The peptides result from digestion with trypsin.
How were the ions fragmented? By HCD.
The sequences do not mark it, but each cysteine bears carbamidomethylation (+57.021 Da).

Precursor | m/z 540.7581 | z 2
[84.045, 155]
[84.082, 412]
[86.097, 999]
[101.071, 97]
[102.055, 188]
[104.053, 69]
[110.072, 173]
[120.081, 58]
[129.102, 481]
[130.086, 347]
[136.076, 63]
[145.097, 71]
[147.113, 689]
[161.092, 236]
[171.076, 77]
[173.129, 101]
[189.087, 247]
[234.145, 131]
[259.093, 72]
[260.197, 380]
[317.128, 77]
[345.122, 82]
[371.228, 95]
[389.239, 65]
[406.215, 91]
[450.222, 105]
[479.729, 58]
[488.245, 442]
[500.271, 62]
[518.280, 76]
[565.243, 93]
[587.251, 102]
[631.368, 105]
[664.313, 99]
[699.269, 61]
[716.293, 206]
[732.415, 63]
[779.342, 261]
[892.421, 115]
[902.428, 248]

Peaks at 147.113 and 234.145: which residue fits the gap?
The gap equals 87.032 and corresponds to serine (S), which has a residue mass of 87.032.

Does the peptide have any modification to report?
No reportable modification.

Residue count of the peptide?
Its length is 10 residues.

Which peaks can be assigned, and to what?
immonium E-H2O (84.045) | immonium K-NH3 (84.082) | immonium L/I (86.097) | immonium E (102.055) | y1-H2O (129.102) | y1-NH3 (130.086) | y1 (147.113) | a2 (161.092) | b2-H2O (171.076) | b2 (189.087) | y2 (234.145) | y4 (450.222) | y5 (565.243) | y6 (664.313) | y7 (779.342) | y8 (892.421)

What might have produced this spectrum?
TSIDVDSESK
Estimated probability: 0.99
Other contenders: none in contention